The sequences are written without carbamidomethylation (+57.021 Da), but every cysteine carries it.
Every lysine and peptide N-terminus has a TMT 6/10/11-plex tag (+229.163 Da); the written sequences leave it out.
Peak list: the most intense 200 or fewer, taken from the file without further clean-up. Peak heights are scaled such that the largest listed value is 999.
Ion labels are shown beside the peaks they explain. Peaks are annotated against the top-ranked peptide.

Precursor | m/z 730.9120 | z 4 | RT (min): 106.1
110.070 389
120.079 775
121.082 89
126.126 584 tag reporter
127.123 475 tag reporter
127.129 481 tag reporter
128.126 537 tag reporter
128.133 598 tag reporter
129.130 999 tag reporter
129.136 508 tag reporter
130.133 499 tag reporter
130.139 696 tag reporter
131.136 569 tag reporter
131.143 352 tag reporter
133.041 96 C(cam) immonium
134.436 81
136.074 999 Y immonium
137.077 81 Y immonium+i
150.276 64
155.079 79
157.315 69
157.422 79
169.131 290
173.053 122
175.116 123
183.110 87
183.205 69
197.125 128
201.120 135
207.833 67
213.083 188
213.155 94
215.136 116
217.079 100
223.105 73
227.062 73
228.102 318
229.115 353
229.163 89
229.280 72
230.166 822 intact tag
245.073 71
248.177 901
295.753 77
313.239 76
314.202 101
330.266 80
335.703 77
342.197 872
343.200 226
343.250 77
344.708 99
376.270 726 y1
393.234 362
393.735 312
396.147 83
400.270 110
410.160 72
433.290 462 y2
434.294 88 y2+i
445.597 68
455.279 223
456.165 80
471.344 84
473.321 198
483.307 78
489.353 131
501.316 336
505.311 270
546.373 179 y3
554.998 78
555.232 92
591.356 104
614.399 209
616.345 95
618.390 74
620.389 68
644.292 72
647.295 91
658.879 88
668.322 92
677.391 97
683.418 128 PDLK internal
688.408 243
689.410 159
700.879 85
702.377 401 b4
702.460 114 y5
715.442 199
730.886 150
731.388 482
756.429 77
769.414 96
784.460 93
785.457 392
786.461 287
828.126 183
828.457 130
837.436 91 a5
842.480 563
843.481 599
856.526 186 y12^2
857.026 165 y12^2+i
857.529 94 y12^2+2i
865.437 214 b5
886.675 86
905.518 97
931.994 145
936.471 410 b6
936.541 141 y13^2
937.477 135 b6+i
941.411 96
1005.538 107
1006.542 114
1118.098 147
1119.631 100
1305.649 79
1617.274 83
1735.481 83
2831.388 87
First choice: TIEEYAICPDLKVDLGVLGK
Match probability: 90%
Elemental formula: C124[13C]12H225N26[15N]3O38S
Precursor mass error: -14.0 ppm
Explained intensity: 44%
Order taken from the database: T1-E4, P9-L15, G16-V17

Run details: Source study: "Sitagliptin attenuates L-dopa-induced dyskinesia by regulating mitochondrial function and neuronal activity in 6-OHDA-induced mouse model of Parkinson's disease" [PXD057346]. Organism of origin: Mus musculus. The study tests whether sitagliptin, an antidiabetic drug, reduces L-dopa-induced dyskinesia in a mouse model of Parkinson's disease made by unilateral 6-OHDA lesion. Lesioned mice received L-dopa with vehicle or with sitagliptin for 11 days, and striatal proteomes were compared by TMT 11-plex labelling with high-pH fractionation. Conditions of this sample: run type: fraction series; material: striatum; mixed conditions: vehicle + L-dopa and sitagliptin + L-dopa; fraction: fraction 11. Protein cleavage by trypsin. Instrument: Orbitrap Exploris 240; fragmentation: HCD.